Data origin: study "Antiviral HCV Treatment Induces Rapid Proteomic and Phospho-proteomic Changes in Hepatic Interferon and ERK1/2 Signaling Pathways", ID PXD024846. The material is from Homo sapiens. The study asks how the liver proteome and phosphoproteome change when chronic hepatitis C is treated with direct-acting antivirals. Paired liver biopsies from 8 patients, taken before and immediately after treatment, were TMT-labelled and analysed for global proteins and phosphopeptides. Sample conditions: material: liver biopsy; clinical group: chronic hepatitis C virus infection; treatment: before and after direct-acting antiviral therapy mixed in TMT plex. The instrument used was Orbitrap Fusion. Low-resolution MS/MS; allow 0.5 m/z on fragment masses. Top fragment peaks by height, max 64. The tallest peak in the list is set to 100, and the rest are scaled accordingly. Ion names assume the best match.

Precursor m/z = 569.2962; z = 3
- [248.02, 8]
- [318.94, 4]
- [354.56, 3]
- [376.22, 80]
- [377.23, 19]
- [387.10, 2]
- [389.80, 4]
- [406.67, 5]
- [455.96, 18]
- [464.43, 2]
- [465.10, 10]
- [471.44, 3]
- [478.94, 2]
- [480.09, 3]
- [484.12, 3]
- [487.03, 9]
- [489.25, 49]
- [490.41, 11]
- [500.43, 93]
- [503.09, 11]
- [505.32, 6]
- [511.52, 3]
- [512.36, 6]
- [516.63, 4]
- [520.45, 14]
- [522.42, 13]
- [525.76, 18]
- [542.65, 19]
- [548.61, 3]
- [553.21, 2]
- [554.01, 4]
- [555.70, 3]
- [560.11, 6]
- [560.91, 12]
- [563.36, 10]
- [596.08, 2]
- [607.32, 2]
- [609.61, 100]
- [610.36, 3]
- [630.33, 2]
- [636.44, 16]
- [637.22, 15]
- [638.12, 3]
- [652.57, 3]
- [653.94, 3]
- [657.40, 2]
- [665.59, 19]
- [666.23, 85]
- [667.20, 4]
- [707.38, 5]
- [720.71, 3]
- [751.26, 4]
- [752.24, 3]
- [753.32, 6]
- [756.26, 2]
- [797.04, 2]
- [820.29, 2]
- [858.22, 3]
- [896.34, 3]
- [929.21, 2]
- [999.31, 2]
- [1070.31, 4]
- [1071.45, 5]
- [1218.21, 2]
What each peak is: y1 376.22; y2 489.25; y3 636.44; y4 707.38; b7++ 465.10; b8 999.31; b8++ 500.43; b9 1070.31; b10++ 609.61; b11++ 666.23; b7-H2O++ 455.96; b9-H3PO4++ 487.03; p-H2O+++ 563.36; y1 M+1 377.23; y2 M+1 490.41
Candidates, best first:
1. [+229.1629]-SAGAC[+57.0215]T[+79.9663]AAAFLK[+229.1629]: likely
2. [+229.1629]-S[+79.9663]AGAC[+57.0215]TAAAFLK[+229.1629]: long shot
These differ only in where the modification sits.
Protein match: Cytosol aminopeptidase (LAP3, P28838)
Protein's organism: Homo sapiens
Precursor neutral mass: 1704.867 Da